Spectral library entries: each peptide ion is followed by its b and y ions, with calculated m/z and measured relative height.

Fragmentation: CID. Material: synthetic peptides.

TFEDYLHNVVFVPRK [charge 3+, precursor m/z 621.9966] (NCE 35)
249.123	7	b2
323.705	2	y5 2+
373.240	2	y6 2+
378.166	2	b3
400.267	9	y3
479.795	1	y8 2+
493.193	2	b4
499.335	4	y4
510.725	3	b8 2+
548.325	6	y9 2+
560.259	10	b9 2+
604.867	12	y10 2+
609.793	13	b10 2+
646.404	27	y5
683.327	3	b11 2+
686.398	10	y11 2+
743.912	22	y12 2+
745.472	14	y6
769.340	1	b6
808.433	100	y13 2+
844.540	2	y7
859.438	2	b14 2+
881.967	4	y14 2+
958.583	1	y8
1020.442	2	b8
1119.510	5	b9
1218.579	2	b10

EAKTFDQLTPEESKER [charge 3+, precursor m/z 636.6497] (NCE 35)
215.618	1	b4 2+
260.148	2	y4 2+
304.162	4	y2
324.669	1	y5 2+
329.182	1	b3
389.190	2	y6 2+
410.695	2	b7 2+
430.230	1	b4
432.257	3	y3
437.717	69	y7 2+
467.237	2	b8 2+
488.241	20	y8 2+
517.761	5	b9 2+
519.289	8	y4
544.783	4	y9 2+
566.288	2	b10 2+
577.298	3	b5
608.812	20	y10 2+
630.809	3	b11 2+
648.331	8	y5
666.326	9	y11 2+
692.325	7	b6
739.860	18	y12 2+
777.374	6	y6
790.384	38	y13 2+
802.894	8	b14 2+
820.384	3	b7
854.431	5	y14 2+
867.415	3	b15 2+
874.427	100	y7
889.950	1	y15 2+
933.468	3	b8
975.474	11	y8
1034.515	5	b9
1088.558	1	y9

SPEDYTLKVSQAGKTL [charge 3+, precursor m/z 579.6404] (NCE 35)
185.092	8	b2
233.150	8	y2
245.155	4	y5 2+
314.135	8	b3
352.701	4	y7 2+
361.245	2	y3
402.235	5	y8 2+
418.266	12	y4
429.162	20	b4
466.282	15	y9 2+
467.729	8	b8 2+
489.303	24	y5
517.264	21	b9 2+
522.824	20	y10 2+
560.780	29	b10 2+
573.348	24	y11 2+
592.225	9	b5
617.362	8	y6
624.809	7	b11 2+
654.880	53	y12 2+
660.328	10	b12 2+
688.838	7	b13 2+
693.273	5	b6
704.394	32	y7
712.393	71	y13 2+
752.886	46	b14 2+
776.914	100	y14 2+
803.462	56	y8
806.357	12	b7
825.441	9	y15 2+
931.557	5	y9
934.452	7	b8
1033.520	3	b9
1120.552	1	b10
1319.648	1	b12

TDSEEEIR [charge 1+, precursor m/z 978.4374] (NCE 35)
288.203	5	y2
417.246	3	y3
546.288	12	y4
691.242	2	b6
762.363	100	y6
804.326	3	b7

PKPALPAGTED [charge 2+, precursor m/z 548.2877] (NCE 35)
226.155	25	b2
263.087	4	y2
338.213	1	b7 2+
364.135	2	y3
394.245	5	b4
417.248	6	b9 2+
421.157	4	y4
481.769	100	b10 2+
492.194	12	y5
499.761	12	y10 2+
507.329	64	b5
589.246	99	y6
604.382	6	b6
675.419	10	b7
702.330	11	y7
732.440	6	b8
833.488	16	b9
870.420	68	y9
962.531	5	b10
998.515	3	y10

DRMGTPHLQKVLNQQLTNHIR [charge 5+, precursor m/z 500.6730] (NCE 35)
175.119	12	y1
213.135	20	y3 2+
230.602	2	b4 2+
270.156	10	y4 2+
272.135	5	b2
288.203	37	y2
320.680	24	y5 2+
329.652	5	b6 2+
375.204	15	y9 3+
377.222	24	y6 2+
388.870	15	b10 3+
398.182	46	b7 2+
412.898	12	y10 3+
421.892	15	b11 3+
425.262	63	y3
441.251	12	y7 2+
445.921	17	y11 3+
454.724	15	b8 2+
459.587	10	b12 3+
460.197	20	b4
488.620	41	y12 3+
505.281	10	y8 2+
518.753	17	b9 2+
531.306	12	y13 3+
539.305	76	y4
540.288	66	b14 3+
561.245	37	b5
562.302	61	y9 2+
569.000	100	y14 3+
582.801	95	b10 2+
614.687	98	y15 3+
618.844	39	y10 2+
620.668	22	b16 3+
632.335	17	b11 2+
640.353	66	y5
647.038	17	y16 3+
654.351	12	b17 3+
658.298	7	b6
668.378	10	y11 2+
680.720	12	y17 3+
688.877	22	b12 2+
692.365	17	b18 3+
732.426	27	y12 2+
738.052	10	b19 3+
743.408	2	y19 3+
745.898	5	b13 2+
753.437	15	y6
795.357	5	b7
796.455	7	y13 2+
809.928	5	b14 2+
852.997	2	y14 2+
881.495	5	y7
908.441	2	b8

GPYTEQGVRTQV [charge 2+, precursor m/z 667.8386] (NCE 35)
246.145	1	y2
318.145	7	b3
330.195	1	y6 2+
347.193	10	y3
419.193	7	b4
494.746	3	b9 2+
503.294	100	y4
545.270	4	b10 2+
548.235	10	b5
590.801	7	y10 2+
602.362	13	y5
609.299	73	b11 2+
659.383	95	y6
676.294	4	b6
733.315	4	b7
787.442	35	y7
832.384	36	b8
916.485	17	y8
988.485	37	b9
1017.532	22	y9
1089.532	10	b10
1180.596	4	y10

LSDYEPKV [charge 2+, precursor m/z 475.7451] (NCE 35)
201.123	29	b2
246.181	3	y2
316.150	10	b3
343.234	43	y3
375.687	1	y6 2+
417.206	9	b7 2+
419.203	6	y7 2+
608.256	20	b5
635.340	24	y5
705.309	2	b6
750.367	100	y6
833.404	6	b7
837.399	37	y7

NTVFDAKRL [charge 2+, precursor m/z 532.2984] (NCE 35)
216.098	18	b2
244.171	1	y4 2+
288.203	15	y2
301.685	2	y5 2+
315.166	15	b3
375.219	9	y6 2+
388.701	6	b7 2+
416.298	9	y3
424.753	53	y7 2+
462.235	4	b4
466.751	31	b8 2+
475.277	62	y8 2+
487.335	27	y4
577.262	2	b5
602.362	35	y5
648.299	2	b6
749.430	100	y6
776.394	2	b7
848.499	37	y7

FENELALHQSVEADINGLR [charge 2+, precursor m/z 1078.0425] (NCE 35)
345.224	1	y3
391.161	2	b3
459.267	7	y4
520.204	3	b4
537.283	2	y10 2+
541.767	4	b9 2+
572.352	41	y5
633.288	2	b5
669.842	3	y12 2+
687.378	14	y6
699.338	3	b12 2+
704.325	2	b6
758.416	29	y7
761.902	4	y14 2+
817.409	32	b7
818.444	2	y15 2+
882.966	2	y16 2+
887.458	26	y8
905.934	2	b16 2+
954.468	30	b8
986.527	9	y9
990.987	3	b18 2+
1004.508	3	y18 2+
1073.559	6	y10
1082.526	6	b9
1169.559	4	b10
1201.617	44	y11
1268.627	5	b11
1338.676	100	y12
1397.670	14	b12
1451.760	40	y13
1468.707	10	b13
1522.797	21	y14
1583.734	29	b14
1635.881	3	y15
1696.818	7	b15
1810.861	3	b16
1980.966	4	b18

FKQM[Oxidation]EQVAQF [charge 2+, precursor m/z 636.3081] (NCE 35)
276.171	17	b2
294.145	11	y2
365.182	10	y3
404.229	3	b3
454.221	3	b7 2+
464.250	5	y4
489.739	11	b8 2+
551.265	5	b4
553.769	100	b9 2+
562.774	2	y9 2+
592.309	5	y5
680.307	8	b5
721.352	3	y6
808.366	13	b6
868.387	2	y7
907.434	35	b7
978.471	38	b8
996.445	9	y8
1106.530	2	b9

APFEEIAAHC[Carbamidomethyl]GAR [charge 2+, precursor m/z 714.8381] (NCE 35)
246.156	2	y2
303.178	6	y3
316.166	4	b3
428.216	6	y8 2+
445.208	12	b4
463.208	34	y4
483.738	3	b9 2+
492.738	3	y9 2+
557.259	13	y10 2+
574.251	20	b5
592.264	1	b11 2+
600.267	73	y5
627.782	2	b12 2+
630.793	38	y11 2+
671.304	85	y6
679.320	33	y12 2+
687.335	36	b6
742.341	100	y7
758.372	17	b7
829.409	13	b8
855.425	50	y8
966.468	22	b9
984.468	36	y9
1113.511	19	y10
1126.499	6	b10
1183.520	2	b11
1254.557	6	b12
1260.579	13	y11

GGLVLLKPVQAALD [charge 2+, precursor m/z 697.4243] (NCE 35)
247.129	6	y2
318.166	2	y3
327.203	3	b4
389.203	2	y4
440.287	7	b5
517.262	5	y5
538.845	19	b11 2+
553.371	41	b6
574.364	100	b12 2+
630.906	62	b13 2+
681.466	15	b7
713.383	17	y7
841.478	18	y8
877.587	5	b9
954.562	9	y9
1005.646	7	b10
1067.646	6	y10
1076.683	8	b11
1147.720	23	b12